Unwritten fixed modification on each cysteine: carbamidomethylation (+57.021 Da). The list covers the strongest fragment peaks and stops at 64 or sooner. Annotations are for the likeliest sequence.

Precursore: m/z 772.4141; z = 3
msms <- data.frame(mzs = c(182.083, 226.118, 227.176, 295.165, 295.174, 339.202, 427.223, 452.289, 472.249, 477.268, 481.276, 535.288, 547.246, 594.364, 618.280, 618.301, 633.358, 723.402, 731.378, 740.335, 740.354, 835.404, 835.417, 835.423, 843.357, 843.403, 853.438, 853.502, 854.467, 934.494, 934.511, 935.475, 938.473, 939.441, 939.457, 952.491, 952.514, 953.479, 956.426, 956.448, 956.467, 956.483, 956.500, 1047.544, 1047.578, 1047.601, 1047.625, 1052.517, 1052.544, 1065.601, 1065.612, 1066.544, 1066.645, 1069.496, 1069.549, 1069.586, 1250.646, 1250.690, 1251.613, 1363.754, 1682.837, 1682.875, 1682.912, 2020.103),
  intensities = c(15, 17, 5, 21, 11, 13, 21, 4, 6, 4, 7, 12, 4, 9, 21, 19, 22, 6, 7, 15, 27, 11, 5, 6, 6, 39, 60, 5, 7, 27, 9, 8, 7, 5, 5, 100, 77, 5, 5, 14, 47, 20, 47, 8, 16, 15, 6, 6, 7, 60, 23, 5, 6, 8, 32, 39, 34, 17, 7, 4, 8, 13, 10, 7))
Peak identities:
  182.083 y1 +Y
  295.165 y2 +L
  633.358 y5 +PQL
  1066.544 y9
  1250.646 y11 +PS
  472.249 b4
  740.354 b7 +PNG
  853.438 b8 +L
  952.514 b9 +V
  1065.601 b10 +L
  1682.875 b16
  835.423 b8-H2O
  934.494 b9-H2O
  935.475 b9-NH3
  1047.578 b10-H2O
  339.202 PQL internal
  452.289 PQLL internal
  481.276 PNGLV internal
  594.364 PNGLVL internal
Best match: QTIEPNGLVLPSFTNAPQLLY
Confidence: very likely
Mods: none
Calculated mass: 2314.2209 Da
Bonds covered: 9 of 20
Termini: one end was not made by the enzyme
Order not shown by the fragments: Q1-E4, P5-G7, P11-S12, F13-A16, P17-L19

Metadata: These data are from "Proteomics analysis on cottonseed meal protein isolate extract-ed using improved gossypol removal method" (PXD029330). The sample was sourced from Gossypium hirsutum. Recorded for this sample: material: cottonseed meal protein isolate; treatment: gossypol removal (phosphoric acid in ethanol). Protein digestion was performed with trypsin. Instrument of acquisition: TripleTOF 6600.